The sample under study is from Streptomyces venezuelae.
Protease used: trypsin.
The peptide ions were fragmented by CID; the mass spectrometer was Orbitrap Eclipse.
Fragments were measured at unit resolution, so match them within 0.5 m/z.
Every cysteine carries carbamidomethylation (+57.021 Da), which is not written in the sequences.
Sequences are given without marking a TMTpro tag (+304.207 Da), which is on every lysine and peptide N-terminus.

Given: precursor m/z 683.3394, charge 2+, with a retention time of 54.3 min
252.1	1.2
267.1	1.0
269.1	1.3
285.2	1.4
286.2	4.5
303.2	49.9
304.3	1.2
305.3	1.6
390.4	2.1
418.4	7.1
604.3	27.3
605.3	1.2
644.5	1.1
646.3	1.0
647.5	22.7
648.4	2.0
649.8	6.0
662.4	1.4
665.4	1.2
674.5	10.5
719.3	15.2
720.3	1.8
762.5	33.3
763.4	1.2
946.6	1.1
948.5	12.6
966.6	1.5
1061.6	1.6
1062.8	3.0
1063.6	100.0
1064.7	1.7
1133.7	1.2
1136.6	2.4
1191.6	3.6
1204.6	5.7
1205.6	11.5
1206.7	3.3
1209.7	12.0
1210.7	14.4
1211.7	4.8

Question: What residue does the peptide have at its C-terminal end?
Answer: Arginine, R.

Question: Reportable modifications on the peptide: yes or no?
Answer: The answer is no.

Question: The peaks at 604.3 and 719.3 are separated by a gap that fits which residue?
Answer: Measured gap 115.0 versus residue mass 115.0: a match to aspartate (D).

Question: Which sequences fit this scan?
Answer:
- LGGDDWDQR, near certain

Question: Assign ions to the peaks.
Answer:
ion	m/z
y2-NH3	286.2
y2	303.2
a1	390.4
y4	604.3
y4 iso1	605.3
b4	647.5
b4 iso1	648.4
precursor-H2O++	674.5
y5	719.3
y5 iso1	720.3
b5	762.5
b5 iso1	763.4
b6 or y8	948.5
b7	1063.6
b7 iso1	1064.7
b8	1191.6

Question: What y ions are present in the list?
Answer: y2, y4 and y5.

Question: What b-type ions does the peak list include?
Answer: b4, b5, b7 and b8.

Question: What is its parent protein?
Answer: Chaperone protein DnaK (dnaK, A0A5P2CSU0), residues 203 to 211.